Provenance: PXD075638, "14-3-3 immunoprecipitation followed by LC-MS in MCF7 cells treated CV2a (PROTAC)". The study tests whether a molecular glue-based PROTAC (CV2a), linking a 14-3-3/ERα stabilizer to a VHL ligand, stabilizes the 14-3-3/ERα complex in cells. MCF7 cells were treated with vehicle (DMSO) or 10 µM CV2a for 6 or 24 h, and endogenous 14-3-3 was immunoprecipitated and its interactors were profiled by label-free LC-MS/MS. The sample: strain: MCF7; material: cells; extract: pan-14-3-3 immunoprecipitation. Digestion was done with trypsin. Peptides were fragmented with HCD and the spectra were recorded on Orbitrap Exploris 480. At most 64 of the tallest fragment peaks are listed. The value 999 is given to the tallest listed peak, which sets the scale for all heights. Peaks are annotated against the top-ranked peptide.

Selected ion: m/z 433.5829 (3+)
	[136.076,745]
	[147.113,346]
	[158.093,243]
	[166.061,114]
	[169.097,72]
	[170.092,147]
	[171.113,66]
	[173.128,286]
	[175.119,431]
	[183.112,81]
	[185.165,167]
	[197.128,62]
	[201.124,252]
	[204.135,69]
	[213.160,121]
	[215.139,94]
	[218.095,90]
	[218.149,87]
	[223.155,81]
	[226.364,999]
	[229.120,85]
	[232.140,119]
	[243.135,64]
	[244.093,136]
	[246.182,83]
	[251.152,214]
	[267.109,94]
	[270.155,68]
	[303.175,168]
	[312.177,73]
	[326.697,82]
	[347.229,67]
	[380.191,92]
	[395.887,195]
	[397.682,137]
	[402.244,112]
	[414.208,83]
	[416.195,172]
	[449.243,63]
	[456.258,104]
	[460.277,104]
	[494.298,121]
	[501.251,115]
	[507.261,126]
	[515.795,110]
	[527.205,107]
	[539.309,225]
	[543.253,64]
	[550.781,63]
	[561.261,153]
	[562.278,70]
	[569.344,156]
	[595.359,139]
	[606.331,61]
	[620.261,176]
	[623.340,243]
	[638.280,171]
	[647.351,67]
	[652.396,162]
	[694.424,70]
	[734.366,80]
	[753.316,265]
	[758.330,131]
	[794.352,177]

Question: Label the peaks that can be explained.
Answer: {"175.119": "y1 +R", "402.244": "y3 +NL", "539.309": "y4 +H", "270.155": "y4(2+)", "652.396": "y5 +L", "326.697": "y5(2+)", "460.277": "y8(2+) +PAV", "395.887": "y10(3+) +HE", "251.152": "b2 +LH", "380.191": "b3 +E", "647.351": "b6 +PAV", "449.243": "b8(2+) +LH", "158.093": "y1-17", "515.795": "y9-18(2+)", "223.155": "a2"}

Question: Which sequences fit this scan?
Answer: LHEPAVLHNLR
P(correct): 0.99